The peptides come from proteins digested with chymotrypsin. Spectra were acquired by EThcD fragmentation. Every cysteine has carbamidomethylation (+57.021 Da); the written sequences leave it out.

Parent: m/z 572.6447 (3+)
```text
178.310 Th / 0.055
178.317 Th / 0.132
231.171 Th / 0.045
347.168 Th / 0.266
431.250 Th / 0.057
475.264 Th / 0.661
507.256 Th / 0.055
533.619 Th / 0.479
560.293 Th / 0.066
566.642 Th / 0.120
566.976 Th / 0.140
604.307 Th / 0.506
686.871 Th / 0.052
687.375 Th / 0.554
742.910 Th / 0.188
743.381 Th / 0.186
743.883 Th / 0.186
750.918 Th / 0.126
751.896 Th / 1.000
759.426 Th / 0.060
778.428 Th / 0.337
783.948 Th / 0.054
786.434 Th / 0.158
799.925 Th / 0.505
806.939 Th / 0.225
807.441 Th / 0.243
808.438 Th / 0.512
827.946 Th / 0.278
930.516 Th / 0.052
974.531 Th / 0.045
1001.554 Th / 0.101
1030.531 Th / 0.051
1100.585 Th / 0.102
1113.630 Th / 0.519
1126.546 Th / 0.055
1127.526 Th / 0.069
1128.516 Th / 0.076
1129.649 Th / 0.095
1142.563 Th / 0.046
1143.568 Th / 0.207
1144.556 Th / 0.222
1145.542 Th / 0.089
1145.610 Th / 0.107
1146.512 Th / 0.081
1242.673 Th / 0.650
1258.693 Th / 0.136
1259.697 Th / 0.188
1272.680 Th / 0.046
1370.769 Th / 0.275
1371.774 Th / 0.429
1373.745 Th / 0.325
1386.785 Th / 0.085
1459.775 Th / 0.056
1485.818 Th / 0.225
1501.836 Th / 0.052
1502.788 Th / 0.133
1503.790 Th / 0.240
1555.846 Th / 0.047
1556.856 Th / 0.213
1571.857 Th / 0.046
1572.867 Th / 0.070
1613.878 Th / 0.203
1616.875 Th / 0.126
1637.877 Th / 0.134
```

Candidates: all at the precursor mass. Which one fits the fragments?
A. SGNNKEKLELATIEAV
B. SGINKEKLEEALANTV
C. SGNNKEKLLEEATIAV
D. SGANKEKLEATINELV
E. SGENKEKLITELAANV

Answer: D (SGANKEKLEATINELV). Matched fragment ions of the b, y, c and z series: 8 for A, 8 for B, 8 for C, 28 for D and 10 for E.

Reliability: 99%
Marked peaks:
231.171: y(2)
759.426: y(7)
1001.554: y(9)
1129.649: y(10)
1258.693: y(11)
1386.785: y(12)
750.918: y(13)^2+
1571.857: y(14)
786.434: y(14)^2+
1113.630: z(10)
1370.769: z(12)
742.910: z(13)^2+
1555.846: z(14)
778.428: z(14)^2+
806.939: z(15)^2+
1242.673: b(12)
743.381: b(14)^2+
799.925: b(15)^2+
347.168: c(4)
475.264: c(5)
604.307: c(6)
974.531: c(9)
1259.697: c(12)
1373.745: c(13)
687.375: c(13)^2+
1502.788: c(14)
751.896: c(14)^2+
808.438: c(15)^2+
1371.774: z(12)+H
1485.818: z(13)+H
1556.856: z(14)+H
1613.878: z(15)+H
1145.610: c(11)-H
566.642: precursor-H2O^3+
566.976: precursor-H2O^3+ 13C
743.883: b(14)^2+ 13C
807.441: z(15)^2+ 13C
1503.790: c(14) 13C
1572.867: y(14) 13C